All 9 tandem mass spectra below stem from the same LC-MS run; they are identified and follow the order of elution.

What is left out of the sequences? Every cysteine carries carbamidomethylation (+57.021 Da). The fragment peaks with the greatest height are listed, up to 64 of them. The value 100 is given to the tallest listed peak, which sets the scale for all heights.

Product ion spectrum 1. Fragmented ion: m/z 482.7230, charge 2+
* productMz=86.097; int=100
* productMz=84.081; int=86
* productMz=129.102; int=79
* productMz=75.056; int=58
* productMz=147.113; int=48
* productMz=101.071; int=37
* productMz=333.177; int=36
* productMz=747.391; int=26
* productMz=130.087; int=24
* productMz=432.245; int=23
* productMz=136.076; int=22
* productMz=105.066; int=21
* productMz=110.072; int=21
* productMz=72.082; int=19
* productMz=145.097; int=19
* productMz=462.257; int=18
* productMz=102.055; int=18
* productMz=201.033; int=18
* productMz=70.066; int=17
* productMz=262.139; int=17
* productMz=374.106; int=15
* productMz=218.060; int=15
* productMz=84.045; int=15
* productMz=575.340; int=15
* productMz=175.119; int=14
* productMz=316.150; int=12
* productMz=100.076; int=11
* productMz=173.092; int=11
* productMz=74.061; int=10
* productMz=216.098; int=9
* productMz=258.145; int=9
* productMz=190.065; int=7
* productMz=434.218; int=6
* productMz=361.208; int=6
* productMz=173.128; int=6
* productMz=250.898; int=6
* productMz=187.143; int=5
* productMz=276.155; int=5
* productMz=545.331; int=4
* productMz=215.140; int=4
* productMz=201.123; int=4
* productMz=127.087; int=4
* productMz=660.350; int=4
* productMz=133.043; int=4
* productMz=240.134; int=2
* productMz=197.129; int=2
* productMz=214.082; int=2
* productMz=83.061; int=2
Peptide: GCSDIVGEK
Probability: 99%
Close rivals: -
Error: -1.8 ppm | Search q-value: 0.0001 | Neutral mass: 963.431 Da | Order taken from the database: G1-C2, S3-D4
Identified fragments:
72.08	immonium V
84.05	immonium E-H2O
84.08	immonium K-NH3
86.10	immonium L/I
102.06	immonium E
129.10	y1-H2O
130.09	y1-NH3
133.04	immonium C(cam)
147.11	y1
190.07	a2
218.06	b2
258.15	y2-H2O
276.16	y2
316.15	y3-NH3
333.18	y3
432.25	y4
545.33	y5
747.39	y7

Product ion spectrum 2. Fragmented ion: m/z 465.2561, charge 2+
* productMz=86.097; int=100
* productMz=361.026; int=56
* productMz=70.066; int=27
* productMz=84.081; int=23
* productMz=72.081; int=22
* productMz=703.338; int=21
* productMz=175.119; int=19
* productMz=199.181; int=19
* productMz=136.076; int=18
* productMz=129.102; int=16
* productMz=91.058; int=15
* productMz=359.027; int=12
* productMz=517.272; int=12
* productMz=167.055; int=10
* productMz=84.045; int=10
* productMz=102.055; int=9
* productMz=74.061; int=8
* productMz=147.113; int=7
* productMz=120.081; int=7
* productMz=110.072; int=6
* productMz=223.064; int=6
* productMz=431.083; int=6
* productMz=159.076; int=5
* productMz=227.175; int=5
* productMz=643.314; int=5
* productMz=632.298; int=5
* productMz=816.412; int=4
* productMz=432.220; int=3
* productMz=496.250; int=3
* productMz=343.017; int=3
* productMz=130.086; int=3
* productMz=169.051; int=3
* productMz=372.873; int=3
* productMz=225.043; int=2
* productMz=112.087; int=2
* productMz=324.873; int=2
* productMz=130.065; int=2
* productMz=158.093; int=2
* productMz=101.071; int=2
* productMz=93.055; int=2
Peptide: ILADVNER
Probability: 99%
Close rivals: -
Error: -0.2 ppm | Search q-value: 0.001 | Neutral mass: 928.498 Da | Order taken from the database: V5-E7
Identified fragments:
72.08	immonium V
84.05	immonium E-H2O
86.10	immonium L/I
102.06	immonium E
112.09	immonium R-NH3
158.09	y1-NH3
175.12	y1
199.18	a2
227.18	b2
517.27	y4
632.30	y5
703.34	y6
816.41	y7

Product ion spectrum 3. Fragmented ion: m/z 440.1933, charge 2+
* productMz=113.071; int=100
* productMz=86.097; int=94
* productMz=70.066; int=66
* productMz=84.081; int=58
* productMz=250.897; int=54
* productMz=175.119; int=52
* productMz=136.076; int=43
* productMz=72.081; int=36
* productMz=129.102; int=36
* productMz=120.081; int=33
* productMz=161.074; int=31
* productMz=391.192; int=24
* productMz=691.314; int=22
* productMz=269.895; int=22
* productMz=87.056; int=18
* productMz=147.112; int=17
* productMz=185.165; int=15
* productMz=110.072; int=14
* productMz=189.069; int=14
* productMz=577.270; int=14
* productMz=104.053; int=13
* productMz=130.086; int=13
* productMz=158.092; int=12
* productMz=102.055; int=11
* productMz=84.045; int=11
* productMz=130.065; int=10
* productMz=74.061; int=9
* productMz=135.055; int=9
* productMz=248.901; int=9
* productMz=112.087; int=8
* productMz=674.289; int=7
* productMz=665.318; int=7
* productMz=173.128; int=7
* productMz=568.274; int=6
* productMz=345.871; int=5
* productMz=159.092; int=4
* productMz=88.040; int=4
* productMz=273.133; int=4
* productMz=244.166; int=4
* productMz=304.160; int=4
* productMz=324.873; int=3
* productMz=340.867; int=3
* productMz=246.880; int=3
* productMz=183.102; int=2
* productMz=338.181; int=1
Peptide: GMNWSER
Probability: 99%
Close rivals: -
Error: +1.8 ppm | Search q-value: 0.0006 | Neutral mass: 878.372 Da | Order taken from the database: G1-M2
Identified fragments:
84.05	immonium E-H2O
87.06	immonium N
102.06	immonium E
104.05	immonium M
112.09	immonium R-NH3
158.09	y1-NH3
159.09	immonium W
161.07	a2
175.12	y1
189.07	b2
304.16	y2
391.19	y3
577.27	y4
674.29	y5-NH3
691.31	y5

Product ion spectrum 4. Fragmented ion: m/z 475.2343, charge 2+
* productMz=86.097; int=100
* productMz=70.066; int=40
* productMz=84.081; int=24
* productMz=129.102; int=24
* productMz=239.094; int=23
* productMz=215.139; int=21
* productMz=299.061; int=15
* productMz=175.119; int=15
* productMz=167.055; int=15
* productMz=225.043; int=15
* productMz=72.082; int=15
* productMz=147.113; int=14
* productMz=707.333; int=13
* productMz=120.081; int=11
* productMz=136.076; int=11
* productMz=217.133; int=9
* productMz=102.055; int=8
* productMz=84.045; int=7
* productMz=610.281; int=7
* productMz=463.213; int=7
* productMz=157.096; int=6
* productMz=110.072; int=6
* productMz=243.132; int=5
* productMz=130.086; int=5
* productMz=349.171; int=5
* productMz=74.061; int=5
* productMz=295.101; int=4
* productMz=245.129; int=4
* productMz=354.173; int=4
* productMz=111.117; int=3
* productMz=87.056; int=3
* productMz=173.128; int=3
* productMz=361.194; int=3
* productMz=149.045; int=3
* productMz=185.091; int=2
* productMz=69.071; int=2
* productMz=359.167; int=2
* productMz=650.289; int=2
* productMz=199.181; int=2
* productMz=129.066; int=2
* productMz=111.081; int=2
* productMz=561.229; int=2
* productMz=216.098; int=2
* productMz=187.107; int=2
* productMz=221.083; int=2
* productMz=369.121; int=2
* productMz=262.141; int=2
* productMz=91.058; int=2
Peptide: IEPFNSDK
Probability: 99%
Close rivals: -
Error: -1.3 ppm | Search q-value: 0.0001 | Neutral mass: 948.454 Da | Order taken from the database: I1-E2
Identified fragments:
70.07	immonium P
84.05	immonium E-H2O
84.08	immonium K-NH3
86.10	immonium L/I
87.06	immonium N
102.06	immonium E
120.08	immonium F
129.10	y1-H2O
130.09	y1-NH3
147.11	y1
215.14	a2
217.13	int PF-CO
243.13	b2
245.13	int PF
262.14	y2
349.17	y3
354.17	y6^2+
359.17	int PFN
463.21	y4
561.23	int PFNSD
610.28	y5
707.33	y6

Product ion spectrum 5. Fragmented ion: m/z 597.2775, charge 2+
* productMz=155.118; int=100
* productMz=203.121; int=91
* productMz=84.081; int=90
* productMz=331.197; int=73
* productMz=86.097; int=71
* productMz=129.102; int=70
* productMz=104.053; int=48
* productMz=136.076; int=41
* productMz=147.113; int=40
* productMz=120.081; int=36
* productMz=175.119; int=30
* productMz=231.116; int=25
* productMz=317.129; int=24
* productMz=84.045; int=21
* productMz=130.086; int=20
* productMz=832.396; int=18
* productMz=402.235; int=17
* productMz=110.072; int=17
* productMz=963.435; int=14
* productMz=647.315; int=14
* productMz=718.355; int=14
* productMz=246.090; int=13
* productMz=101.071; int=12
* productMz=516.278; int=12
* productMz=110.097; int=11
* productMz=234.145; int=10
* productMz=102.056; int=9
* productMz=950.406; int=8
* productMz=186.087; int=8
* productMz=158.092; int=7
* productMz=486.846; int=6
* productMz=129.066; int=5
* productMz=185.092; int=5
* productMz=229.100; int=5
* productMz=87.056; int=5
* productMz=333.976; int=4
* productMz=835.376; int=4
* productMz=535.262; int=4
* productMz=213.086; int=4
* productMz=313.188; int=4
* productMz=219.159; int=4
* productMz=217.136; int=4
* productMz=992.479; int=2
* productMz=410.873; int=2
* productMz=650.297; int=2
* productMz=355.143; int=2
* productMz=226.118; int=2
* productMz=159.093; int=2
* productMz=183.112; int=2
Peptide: VMMNAMNAPSK
Probability: 99%
Close rivals: -
Error: +0.1 ppm | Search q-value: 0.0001 | Neutral mass: 1192.540 Da | Order taken from the database: V1-M2
Identified fragments:
84.08	immonium K-NH3
87.06	immonium N
104.05	immonium M
129.10	y1-H2O
130.09	y1-NH3
147.11	y1
203.12	a2
231.12	b2
234.15	y2
313.19	y3-H2O
317.13	int MNA
331.20	y3
402.24	y4
516.28	y5
647.32	y6
718.36	y7
832.40	y8
963.44	y9

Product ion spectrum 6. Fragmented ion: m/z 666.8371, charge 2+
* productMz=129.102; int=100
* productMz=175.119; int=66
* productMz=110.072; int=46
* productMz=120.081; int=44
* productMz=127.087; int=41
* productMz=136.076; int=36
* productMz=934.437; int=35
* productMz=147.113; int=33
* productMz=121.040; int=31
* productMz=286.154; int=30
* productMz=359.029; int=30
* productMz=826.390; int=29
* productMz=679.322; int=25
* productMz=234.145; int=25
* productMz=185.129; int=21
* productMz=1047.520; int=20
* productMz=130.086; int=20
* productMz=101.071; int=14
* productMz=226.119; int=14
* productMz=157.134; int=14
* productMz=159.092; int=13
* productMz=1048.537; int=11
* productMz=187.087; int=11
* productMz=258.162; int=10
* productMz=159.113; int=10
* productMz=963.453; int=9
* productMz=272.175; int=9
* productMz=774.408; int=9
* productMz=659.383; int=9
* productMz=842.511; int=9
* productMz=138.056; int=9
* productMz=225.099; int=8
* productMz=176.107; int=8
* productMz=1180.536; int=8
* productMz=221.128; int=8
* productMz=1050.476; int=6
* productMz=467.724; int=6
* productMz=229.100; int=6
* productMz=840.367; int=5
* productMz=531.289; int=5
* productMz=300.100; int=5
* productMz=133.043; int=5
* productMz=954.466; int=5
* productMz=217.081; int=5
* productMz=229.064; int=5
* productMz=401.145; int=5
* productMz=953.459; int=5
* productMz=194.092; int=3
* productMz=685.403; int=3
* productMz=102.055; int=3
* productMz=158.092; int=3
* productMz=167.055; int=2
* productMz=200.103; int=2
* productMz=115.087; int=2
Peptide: VWICDKVQER
Probability: 99%
Close rivals: -
Error: -4.5 ppm | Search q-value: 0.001 | Neutral mass: 1331.660 Da | Order taken from the database: V1-W2, V7-E9
Identified fragments:
101.07	immonium Q
102.06	immonium E
133.04	immonium C(cam)
158.09	y1-NH3
159.09	immonium W
175.12	y1
258.16	a2
286.15	b2
467.72	y7^2+
531.29	y4
659.38	y5
774.41	y6
934.44	y7
1047.52	y8

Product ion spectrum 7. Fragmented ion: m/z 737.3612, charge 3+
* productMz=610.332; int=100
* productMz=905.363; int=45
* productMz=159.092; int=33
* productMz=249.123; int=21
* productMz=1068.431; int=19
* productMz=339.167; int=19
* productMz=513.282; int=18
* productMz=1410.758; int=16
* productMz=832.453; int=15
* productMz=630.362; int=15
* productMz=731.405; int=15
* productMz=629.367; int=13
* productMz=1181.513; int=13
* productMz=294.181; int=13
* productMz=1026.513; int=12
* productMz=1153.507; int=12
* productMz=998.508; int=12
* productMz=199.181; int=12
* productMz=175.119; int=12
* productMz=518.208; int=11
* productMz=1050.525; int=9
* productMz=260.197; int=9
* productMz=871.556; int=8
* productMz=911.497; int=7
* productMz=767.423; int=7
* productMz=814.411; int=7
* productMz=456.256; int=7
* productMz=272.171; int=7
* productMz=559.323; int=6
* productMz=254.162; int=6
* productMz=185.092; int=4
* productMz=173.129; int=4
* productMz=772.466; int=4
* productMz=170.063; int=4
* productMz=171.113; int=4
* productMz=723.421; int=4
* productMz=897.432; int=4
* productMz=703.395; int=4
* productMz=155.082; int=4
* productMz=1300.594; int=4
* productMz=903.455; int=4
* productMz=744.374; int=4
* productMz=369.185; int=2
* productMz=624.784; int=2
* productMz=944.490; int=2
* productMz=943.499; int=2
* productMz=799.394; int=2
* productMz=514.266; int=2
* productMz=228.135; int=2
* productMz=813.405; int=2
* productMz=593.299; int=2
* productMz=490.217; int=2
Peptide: [+42.0106]-AASKPSPTDTWDSTLPGPPSR
Probability: 90%
Close rivals: -
Error: -1.5 ppm | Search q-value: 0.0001 | Neutral mass: 2209.062 Da | Order taken from the database: A1-A2, S3-D9, T10-W11, S13-T14, P18-S20
Identified fragments:
159.09	immonium W
175.12	y1
185.09	b2
339.17	int GPPS
456.26	y4
513.28	y5
593.30	y6-NH3
610.33	y6
723.42	y7
897.43	b9
911.50	y9
1026.51	y10

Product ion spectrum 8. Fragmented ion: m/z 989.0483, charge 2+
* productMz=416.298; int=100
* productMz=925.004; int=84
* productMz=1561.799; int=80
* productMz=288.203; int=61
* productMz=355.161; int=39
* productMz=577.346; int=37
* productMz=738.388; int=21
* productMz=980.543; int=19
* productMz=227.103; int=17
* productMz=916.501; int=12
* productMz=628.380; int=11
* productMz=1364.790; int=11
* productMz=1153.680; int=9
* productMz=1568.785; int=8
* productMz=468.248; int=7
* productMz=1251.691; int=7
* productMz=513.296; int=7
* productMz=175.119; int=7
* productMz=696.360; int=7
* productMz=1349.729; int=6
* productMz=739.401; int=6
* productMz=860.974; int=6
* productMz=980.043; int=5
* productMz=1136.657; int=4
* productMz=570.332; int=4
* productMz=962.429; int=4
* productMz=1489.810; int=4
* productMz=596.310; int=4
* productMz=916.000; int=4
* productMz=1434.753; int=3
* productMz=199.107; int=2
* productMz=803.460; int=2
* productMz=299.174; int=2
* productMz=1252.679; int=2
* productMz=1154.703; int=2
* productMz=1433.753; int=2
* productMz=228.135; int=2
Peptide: GAPEQILDLANARPDLRK
Probability: 90%
Close rivals: -
Error: +0.9 ppm | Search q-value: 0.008 | Neutral mass: 1976.082 Da | Order taken from the database: G1-A2, P3-E4, Q5-I6, L7-D8, L9-R13, P14-D15, L16-R17
Identified fragments:
199.11	int PE-CO
227.10	int PE
299.17	int LAN
355.16	b4
416.30	y3
468.25	int PEQI
577.35	y10^2+
596.31	b6
628.38	y5
696.36	int PEQILD
803.46	y14-NH3^2+
916.00	b17^2+
916.50	y16-NH3^2+
925.00	y16^2+
980.04	parent-H2O^2+
980.54	parent-NH3^2+
1136.66	y10-NH3
1153.68	y10
1251.69	y11-NH3
1349.73	b13
1364.79	y12-NH3
1561.80	b15

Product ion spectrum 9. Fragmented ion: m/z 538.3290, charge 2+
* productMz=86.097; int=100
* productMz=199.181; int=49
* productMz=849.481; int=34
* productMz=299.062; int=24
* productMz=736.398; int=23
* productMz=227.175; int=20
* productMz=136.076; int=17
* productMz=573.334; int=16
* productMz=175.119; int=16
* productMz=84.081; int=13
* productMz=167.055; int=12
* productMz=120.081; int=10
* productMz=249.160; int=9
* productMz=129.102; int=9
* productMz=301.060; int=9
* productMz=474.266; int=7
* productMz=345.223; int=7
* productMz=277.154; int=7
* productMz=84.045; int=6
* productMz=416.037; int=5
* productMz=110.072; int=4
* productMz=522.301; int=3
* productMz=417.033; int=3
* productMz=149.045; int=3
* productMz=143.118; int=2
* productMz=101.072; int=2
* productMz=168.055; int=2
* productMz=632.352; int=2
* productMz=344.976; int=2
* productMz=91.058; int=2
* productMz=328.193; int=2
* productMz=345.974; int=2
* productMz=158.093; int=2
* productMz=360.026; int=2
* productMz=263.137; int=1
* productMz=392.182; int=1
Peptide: LILYVEVAR
Probability: 99%
Close rivals: -
Error: -0.3 ppm | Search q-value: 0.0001 | Neutral mass: 1074.643 Da | Order taken from the database: V7-A8
Identified fragments:
84.05	immonium E-H2O
86.10	immonium L/I
136.08	immonium Y
158.09	y1-NH3
175.12	y1
199.18	a2
227.18	b2
249.16	int LY-CO
263.14	int YV
277.15	int LY
328.19	y3-NH3
345.22	y3
392.18	int YVE
474.27	y4
573.33	y5
736.40	y6
849.48	y7

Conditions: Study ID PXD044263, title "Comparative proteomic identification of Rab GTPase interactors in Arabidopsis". The sample comes from Arabidopsis thaliana. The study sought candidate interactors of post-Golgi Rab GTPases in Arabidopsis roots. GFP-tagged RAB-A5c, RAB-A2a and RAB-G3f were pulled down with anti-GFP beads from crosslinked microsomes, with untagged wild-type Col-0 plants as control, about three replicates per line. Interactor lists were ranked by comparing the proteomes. Experimental condition: strain: Col-0; material: roots; treatment: naphthyl acetic acid; dose: 5 µM; time: 3 days after treatment (17 days growth); medium: 0.3x Murashige and Skoog, 1% sucrose, liquid; extract: anti-GFP co-immunoprecipitation of crosslinked microsomes. Protease: trypsin. The experiment used Q Exactive as its mass spectrometer.